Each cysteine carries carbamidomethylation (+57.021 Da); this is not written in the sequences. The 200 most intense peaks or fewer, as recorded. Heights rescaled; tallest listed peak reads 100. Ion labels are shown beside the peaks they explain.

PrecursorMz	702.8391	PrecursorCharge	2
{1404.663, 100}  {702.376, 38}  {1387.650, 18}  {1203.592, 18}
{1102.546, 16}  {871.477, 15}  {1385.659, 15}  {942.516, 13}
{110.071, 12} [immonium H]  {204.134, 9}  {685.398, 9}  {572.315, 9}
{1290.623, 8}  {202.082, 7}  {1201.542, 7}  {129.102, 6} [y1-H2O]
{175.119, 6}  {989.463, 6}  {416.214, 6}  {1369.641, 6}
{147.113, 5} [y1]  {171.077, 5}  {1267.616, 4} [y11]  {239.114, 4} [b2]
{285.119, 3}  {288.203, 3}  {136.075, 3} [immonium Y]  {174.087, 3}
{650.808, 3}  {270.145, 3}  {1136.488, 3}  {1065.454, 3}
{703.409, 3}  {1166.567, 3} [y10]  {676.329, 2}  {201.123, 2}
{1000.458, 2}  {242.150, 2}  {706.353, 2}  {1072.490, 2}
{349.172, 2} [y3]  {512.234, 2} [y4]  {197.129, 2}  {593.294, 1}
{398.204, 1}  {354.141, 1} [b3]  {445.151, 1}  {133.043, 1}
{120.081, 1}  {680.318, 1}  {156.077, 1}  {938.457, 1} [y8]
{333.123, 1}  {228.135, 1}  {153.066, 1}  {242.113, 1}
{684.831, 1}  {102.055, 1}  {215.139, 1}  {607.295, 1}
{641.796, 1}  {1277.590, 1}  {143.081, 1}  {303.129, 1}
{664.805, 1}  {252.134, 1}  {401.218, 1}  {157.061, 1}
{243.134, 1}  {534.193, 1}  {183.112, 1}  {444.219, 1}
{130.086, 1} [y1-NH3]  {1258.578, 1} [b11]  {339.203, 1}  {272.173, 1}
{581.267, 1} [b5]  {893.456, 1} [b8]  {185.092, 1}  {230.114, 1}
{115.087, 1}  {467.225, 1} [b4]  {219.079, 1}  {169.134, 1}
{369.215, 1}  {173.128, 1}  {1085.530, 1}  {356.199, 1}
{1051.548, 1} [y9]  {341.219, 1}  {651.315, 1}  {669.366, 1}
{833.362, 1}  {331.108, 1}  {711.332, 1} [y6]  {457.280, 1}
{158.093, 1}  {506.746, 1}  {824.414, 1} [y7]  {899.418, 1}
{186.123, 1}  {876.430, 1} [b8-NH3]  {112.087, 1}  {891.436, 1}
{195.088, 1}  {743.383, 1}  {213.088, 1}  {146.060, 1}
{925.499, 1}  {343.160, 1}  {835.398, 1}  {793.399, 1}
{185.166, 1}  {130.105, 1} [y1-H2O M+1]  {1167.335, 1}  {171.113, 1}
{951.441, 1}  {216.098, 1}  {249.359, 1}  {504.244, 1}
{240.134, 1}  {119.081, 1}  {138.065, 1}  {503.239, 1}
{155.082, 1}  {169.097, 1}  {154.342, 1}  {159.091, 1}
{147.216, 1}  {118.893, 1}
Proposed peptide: HTDLNIQAYSDK
Match confidence: 90%
Modifications: none
Elemental formula: C60H93N17O22
Monoisotopic mass: 1403.6681 Da
Precursor mass error: -3.2 ppm
Intensity explained: 11%
Cleavages seen: 9 of 11
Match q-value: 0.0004
Order taken from the database: Q7-A8, S10-D11

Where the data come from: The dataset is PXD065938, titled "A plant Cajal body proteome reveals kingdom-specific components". Organism(s): Nicotiana benthamiana. Conditions of this sample: material: leaf nuclear fractions and isolated Cajal bodies; extract: fluorescence-activated sorted nuclei and particles, crosslink reversed; method: label-free, Orbitrap Exploris 480, top20 HCD; pooled peak list. The digesting enzyme was trypsin. These are deconvoluted peaks, so an ion of higher charge, the precursor included, can appear at its 1+ m/z.